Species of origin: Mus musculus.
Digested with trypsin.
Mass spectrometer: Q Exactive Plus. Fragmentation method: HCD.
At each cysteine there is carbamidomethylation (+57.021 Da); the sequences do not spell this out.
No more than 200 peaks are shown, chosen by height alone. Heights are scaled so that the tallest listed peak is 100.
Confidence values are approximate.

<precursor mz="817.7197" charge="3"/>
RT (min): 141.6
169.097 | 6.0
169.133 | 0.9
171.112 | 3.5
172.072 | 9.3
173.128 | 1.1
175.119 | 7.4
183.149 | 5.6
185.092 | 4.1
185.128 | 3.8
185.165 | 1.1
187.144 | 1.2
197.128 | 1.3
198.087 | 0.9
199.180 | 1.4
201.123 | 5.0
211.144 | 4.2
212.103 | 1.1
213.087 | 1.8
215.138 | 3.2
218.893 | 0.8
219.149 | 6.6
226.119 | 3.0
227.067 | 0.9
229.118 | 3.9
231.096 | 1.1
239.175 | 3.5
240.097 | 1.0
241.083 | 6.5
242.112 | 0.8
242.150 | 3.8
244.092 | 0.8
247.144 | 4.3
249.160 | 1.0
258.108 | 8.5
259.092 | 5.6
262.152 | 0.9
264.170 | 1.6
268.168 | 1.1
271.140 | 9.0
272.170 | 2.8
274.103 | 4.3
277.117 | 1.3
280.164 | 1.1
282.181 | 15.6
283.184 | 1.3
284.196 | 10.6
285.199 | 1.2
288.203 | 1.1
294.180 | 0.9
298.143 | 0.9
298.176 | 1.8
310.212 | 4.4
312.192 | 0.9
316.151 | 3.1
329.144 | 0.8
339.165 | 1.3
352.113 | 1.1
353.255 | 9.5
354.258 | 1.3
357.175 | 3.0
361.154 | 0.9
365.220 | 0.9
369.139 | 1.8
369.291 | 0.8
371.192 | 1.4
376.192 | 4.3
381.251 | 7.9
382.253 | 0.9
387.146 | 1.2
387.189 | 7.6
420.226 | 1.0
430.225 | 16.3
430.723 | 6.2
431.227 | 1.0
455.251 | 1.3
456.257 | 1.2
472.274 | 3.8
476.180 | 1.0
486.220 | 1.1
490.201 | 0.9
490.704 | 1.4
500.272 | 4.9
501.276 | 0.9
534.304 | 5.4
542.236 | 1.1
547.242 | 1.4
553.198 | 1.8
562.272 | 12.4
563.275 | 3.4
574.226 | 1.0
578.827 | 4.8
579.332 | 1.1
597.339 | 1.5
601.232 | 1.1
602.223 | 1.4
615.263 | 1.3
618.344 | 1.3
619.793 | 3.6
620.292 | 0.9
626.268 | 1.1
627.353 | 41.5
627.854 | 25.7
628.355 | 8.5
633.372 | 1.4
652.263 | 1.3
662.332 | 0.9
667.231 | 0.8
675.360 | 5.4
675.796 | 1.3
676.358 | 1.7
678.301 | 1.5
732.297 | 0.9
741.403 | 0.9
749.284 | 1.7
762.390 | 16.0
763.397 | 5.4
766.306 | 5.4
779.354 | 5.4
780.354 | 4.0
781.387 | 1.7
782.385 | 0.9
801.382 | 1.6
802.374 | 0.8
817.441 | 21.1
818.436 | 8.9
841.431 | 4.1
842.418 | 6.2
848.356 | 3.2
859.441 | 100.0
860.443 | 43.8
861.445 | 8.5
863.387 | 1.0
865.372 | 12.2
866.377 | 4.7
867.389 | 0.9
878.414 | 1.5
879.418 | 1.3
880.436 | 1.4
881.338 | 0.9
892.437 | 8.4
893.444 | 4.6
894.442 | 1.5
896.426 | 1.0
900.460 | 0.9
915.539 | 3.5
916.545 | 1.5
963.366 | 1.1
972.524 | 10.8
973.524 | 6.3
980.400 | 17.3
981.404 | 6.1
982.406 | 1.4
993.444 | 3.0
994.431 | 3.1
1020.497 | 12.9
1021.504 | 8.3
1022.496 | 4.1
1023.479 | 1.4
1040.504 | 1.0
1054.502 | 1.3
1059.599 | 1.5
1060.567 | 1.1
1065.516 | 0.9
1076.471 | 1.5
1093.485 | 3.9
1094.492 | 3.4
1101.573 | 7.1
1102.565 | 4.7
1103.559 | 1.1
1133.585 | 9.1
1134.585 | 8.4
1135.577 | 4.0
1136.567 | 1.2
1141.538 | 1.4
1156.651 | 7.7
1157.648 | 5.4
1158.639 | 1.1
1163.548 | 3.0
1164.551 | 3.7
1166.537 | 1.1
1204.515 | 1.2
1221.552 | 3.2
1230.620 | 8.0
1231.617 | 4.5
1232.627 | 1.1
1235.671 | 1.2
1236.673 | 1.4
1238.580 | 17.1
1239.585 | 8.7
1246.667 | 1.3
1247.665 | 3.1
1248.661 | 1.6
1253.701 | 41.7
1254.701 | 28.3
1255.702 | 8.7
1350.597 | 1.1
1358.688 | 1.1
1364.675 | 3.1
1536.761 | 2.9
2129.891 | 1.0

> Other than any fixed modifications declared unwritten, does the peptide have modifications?
Yes, as follows: oxidation on M5.

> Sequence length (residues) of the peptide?
It contains 20 residues.

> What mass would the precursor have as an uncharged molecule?
The calculation (m/z − 1.00728) × 3 returns 2450.137 Da.

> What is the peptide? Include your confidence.
VFEEM[+15.9949]NVDLQEELPSLWNSR
Confidence: 99%

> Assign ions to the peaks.
* 859.44 = y(7)+
* 860.44 = y(7)+ M+1
* 980.40 = b(8)+
* 430.23 = y(7)++
* 762.39 = y(6)+
* 562.27 = y(4)+
* 865.37 = b(7)+
* 972.52 = y(8)+
* 861.45 = y(7)+ M+2
* 1230.62 = y(10)+
* 175.12 = y(1)+
* 1101.57 = y(9)+
* 219.15 = a(2)+
* 973.52 = y(8)+ M+1
* 842.42 = y(7)-NH3+
* 430.72 = y(7)++ M+1
* 981.40 = b(8)+ M+1
* 766.31 = b(6)+
* 675.36 = y(5)+
* 763.40 = y(6)+ M+1
* 866.38 = b(7)+ M+1
* 1231.62 = y(10)+ M+1
* 247.14 = b(2)+
* 376.19 = b(3)+
* 841.43 = y(7)-H2O+
* 1093.49 = b(9)+
* 563.28 = y(4)+ M+1
* 1094.49 = b(9)+ M+1
* 848.36 = b(7)-NH3+
* 1221.55 = b(10)+
* 357.18 = internal DLQ
* 298.18 = internal LPS
* 553.20 = internal FEEM[+15.9949]
* 749.28 = b(6)-NH3+
* 676.36 = y(5)+ M+1
* 801.38 = b(7)-CH4SO+
* 1076.47 = b(9)-NH3+
* 371.19 = internal LQE
* 982.41 = b(8)+ M+2
* 652.26 = b(5)+
* 1204.52 = b(10)-NH3+
* 1350.60 = b(11)+
* 1232.63 = y(10)+ M+2
* 963.37 = b(8)-NH3+
* 486.22 = internal DLQE
* 280.16 = internal LPS-H2O
* 476.18 = internal M[+15.9949]NVD
* 431.23 = y(7)++ M+2
* 867.39 = b(7)+ M+2
* 900.46 = y(15)++
* 361.15 = internal M[+15.9949]NV
* 262.15 = y(2)+
* 329.14 = internal NVD

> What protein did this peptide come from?
Myc box-dependent-interacting protein 1 (Bin1, O08539), residues 215 to 234.